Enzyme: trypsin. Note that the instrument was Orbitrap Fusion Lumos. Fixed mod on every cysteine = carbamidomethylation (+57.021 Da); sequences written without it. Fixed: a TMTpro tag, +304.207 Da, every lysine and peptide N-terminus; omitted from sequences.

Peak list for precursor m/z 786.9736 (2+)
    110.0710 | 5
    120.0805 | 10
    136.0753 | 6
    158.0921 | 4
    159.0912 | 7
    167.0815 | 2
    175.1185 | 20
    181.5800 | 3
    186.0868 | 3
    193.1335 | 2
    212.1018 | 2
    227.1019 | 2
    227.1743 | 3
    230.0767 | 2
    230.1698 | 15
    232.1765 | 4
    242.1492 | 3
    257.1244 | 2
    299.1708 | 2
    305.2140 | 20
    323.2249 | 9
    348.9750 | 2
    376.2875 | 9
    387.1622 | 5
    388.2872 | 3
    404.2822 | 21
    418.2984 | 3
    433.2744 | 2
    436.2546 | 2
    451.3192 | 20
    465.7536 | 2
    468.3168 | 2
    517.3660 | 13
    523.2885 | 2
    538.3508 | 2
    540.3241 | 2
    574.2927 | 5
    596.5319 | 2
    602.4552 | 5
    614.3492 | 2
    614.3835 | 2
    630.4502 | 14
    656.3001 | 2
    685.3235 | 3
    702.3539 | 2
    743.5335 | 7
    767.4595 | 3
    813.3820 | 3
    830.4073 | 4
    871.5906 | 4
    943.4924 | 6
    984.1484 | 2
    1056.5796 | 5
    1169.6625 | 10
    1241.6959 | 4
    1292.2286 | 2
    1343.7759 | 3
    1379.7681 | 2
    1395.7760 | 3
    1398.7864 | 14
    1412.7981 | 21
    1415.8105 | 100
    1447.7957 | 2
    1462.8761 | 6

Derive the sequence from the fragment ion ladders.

The neutral mass calculated from the precursor m/z 786.9736 and charge 2+ is 1571.933 Da.

y series, read from the C-terminus, starting from water plus a proton (19.018):
y1 175.1185: +156.1007 = R
y? 574.2927: +399.1742 = unidentified residues
y? 702.3539: +128.0612 = Q
y? 830.4073: +128.0534 = Q
y? 943.4924: +113.0851 = L/I
y? 1056.5796: +113.0872 = L/I
y? 1169.6625: +113.0829 = L/I
Spacing between the final y ion and MH+: 403.28 = V with the terminal +304.21

b ladder from the N-terminus, baseline proton = 1.007:
b1 404.2822: +403.2749 = V with the terminal +304.21
b2 517.3660: +113.0838 = L/I
b3 630.4502: +113.0842 = L/I
b4 743.5335: +113.0833 = L/I
b5 871.5906: +128.0571 = Q

Sequence with mass gaps: VLLLQQ[gap 399.1742]R. Mass does not tell L from I, so L stands for either.

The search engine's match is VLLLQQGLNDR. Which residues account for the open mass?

399.1742 = GLND (calculated 399.175)
The whole peptide comes to 1571.932 Da, against 1571.933 measured.

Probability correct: 99%
Assigned peaks: 158.0921 = y1-NH3 | 175.1185 = y1 | 299.1708 = int(QGL) | 305.2140 = cleaved tag | 376.2875 = a1 | 387.1622 = y3-NH3 | 404.2822 = b1 | 468.3168 = int(LLLQ) | 517.3660 = b2 | 574.2927 = y5 | 602.4552 = a3 | 630.4502 = b3 | 685.3235 = y6-NH3 | 702.3539 = y6 | 743.5335 = b4 | 813.3820 = y7-NH3 | 830.4073 = y7 | 871.5906 = b5 | 943.4924 = y8 | 1056.5796 = y9 | 1169.6625 = y10